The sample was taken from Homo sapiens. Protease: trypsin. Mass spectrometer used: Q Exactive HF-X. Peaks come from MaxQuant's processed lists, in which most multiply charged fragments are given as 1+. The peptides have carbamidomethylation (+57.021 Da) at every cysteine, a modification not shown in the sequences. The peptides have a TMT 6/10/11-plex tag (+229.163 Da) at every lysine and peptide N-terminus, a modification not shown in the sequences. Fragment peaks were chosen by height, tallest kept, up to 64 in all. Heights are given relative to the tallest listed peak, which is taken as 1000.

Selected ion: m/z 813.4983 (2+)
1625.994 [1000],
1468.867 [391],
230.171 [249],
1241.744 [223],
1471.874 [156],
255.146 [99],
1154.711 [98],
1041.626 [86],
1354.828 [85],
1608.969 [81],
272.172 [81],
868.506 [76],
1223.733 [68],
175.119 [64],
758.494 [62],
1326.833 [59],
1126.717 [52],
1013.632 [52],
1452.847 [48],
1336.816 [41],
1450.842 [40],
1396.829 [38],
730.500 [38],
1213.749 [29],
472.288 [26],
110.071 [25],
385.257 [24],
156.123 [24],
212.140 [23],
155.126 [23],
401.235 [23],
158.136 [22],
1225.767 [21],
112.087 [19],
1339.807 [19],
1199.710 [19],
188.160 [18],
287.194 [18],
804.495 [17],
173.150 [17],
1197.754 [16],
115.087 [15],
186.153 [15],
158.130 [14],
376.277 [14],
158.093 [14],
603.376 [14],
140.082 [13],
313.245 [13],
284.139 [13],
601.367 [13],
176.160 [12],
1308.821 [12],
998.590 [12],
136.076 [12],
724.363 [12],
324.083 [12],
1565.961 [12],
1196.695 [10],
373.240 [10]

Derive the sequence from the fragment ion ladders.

Precursor m/z 813.4983, charge 2+, neutral mass 1624.982 Da.

y series, C-terminal residue first, counted from water plus a proton (19.018):
y1 175.119: +156.101 = R
y2 272.172: +97.053 = P
y3 385.257: +113.085 = L/I
y4 472.288: +87.031 = S
y ion 868.506: +396.218 = unidentified residues
y ion 1225.767: +357.261 = K(+229.16)
y ion 1339.807: +114.040 = N
From the last y ion to the intact peptide (MH+): 286.18 = G with the terminal +229.16

For the b series, read from the N-terminus and start from a proton (1.007):
b1 287.194: +286.187 = G with the terminal +229.16
b2 401.235: +114.041 = N
b3 758.494: +357.259 = K(+229.16)
b5 1041.626: +283.132 = a mass that would fit P + W
b6 1154.711: +113.085 = L/I
b7 1241.744: +87.033 = S
b8 1354.828: +113.084 = L/I
Going from the last b ion to the whole peptide (MH+ minus water): 253.15 = a mass that would fit P + R

From these steps alone: GNK[283.132 Da]LSLPR. L stands for leucine or isoleucine, which have the same mass.

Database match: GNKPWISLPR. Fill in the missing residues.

283.132 = PW (calculated 283.132)
The whole peptide comes to 1624.982 Da, against 1624.982 measured.

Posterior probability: 0.99
Labelled peaks: y1 +R at 175.119; y2 +P at 272.172; y3 +L at 385.257; y4 +S at 472.288; y7 +PWI at 868.506; y8 +K at 1225.767; y9 +N at 1339.807; b1 +G at 287.194; b2 +N at 401.235; b3 +K at 758.494; b5 +PW at 1041.626; b6 +I at 1154.711; b7 +S at 1241.744; b8 +L at 1354.828; y1-17 at 158.093; y2-17 at 255.146; b7-18 at 1223.733; b8-18 at 1336.816; a2 at 373.240; a3 at 730.500; a5 at 1013.632; a6 at 1126.717; a7 at 1213.749; a8 at 1326.833; precursor-18(2+) at 804.495; precursor at 1625.994; imm. R-17 at 112.087; tag ion at 230.171